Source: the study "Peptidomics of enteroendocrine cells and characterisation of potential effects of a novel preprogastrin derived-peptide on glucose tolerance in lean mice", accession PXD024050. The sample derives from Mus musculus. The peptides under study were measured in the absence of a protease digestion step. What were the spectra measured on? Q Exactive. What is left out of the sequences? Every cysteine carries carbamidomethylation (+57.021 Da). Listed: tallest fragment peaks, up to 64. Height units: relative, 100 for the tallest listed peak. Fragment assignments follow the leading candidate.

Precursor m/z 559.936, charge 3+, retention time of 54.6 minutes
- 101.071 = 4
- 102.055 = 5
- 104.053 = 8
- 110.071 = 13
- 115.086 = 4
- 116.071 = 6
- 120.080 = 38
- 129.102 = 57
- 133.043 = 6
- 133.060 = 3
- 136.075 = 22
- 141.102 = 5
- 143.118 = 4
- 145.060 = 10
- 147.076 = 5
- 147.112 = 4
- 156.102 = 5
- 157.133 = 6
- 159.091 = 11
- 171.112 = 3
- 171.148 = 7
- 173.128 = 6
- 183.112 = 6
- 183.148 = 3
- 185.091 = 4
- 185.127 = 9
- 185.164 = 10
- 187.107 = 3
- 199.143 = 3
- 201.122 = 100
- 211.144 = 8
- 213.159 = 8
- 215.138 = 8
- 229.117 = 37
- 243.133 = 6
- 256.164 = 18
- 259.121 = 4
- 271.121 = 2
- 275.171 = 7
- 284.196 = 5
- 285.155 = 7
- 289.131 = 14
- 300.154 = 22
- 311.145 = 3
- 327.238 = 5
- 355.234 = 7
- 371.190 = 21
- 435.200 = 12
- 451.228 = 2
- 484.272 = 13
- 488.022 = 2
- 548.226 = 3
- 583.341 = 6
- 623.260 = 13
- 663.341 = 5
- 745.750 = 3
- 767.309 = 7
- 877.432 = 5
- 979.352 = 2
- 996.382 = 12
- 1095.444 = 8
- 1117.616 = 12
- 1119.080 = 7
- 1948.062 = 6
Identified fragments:
immonium M	104.053
immonium C(cam)	133.043
GS internal	145.060
y2	147.076
IA-CO internal	157.133
VV-CO internal	171.148
IA internal	185.127
LV-CO internal	185.164
VV internal	199.143
a2	201.122
LV internal	213.159
b2	229.117
IAA internal	256.164
y3	275.171
ALV internal	284.196
CK internal	289.131
b3	300.154
AALV internal	355.234
b4	371.190
y4	435.200
b5	484.272
y11++	548.226
b6	583.341
y6	623.260
y8	767.309
y10-NH3	979.352
y10	996.382
y11	1095.444
Leading candidate: DIAALVVDNGSGMCKAG
Certainty: 0.99
Close rivals: none in contention
Elemental formula: C68H116N20O25S2
Calculated mass: 1676.7862 Da
Matched intensity: 57%
Residues whose order the peaks leave open: D1-I2, D8-N9, G10-S11, G12-M13, A16-G17